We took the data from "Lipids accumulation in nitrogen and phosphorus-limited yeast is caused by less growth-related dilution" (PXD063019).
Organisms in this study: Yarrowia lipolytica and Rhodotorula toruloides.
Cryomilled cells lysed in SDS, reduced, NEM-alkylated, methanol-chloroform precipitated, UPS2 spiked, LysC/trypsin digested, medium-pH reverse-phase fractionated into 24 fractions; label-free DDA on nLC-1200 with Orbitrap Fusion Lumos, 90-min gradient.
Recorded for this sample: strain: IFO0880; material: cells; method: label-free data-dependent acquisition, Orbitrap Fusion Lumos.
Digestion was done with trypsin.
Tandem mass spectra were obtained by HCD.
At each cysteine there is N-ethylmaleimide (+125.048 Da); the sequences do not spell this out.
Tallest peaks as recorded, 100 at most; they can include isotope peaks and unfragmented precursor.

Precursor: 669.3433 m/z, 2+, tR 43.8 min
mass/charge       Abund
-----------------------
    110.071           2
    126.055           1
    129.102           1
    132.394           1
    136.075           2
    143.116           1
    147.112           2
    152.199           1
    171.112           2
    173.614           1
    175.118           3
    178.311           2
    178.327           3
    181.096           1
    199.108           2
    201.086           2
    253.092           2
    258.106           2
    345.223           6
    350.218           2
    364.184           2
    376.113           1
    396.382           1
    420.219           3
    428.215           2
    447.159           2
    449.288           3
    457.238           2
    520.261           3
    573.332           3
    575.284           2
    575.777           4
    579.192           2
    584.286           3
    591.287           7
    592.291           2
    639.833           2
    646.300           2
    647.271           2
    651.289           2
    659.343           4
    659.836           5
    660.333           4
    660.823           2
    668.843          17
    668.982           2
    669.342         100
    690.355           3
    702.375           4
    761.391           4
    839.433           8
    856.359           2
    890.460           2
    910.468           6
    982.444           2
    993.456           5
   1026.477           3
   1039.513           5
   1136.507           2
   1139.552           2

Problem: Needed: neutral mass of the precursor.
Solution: From (m/z − 1.00728) × 2 we get 1336.672 Da.

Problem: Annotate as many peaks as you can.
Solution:
y1 +R: 175.12
y3 +LG: 345.22
y5 +LD: 573.33
y6 +E: 702.38
y7 +H: 839.43
y7++: 420.22
y8 +A: 910.47
y9 +E: 1039.51
y9++: 520.26
y10++ +Q: 584.29
b2 +GL: 171.11
b4 +QE: 428.22
b9: 993.46
y10-H2O++: 575.28
y10-NH3++: 575.78
a2: 143.12
prec-NH3++: 660.82
prec++: 669.34
internal EA: 201.09
internal QE: 258.11
imm H: 110.07

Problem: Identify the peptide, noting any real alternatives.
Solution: GLQEAHELDLGR
Assignment confidence: 99%
Other contenders: none

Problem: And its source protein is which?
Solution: Uncharacterized protein (AAT19DRAFT_11598, A0A2S9ZW12, Rhodotorula toruloides), residues 627 to 638 (not unique: other genes encoding it, 2).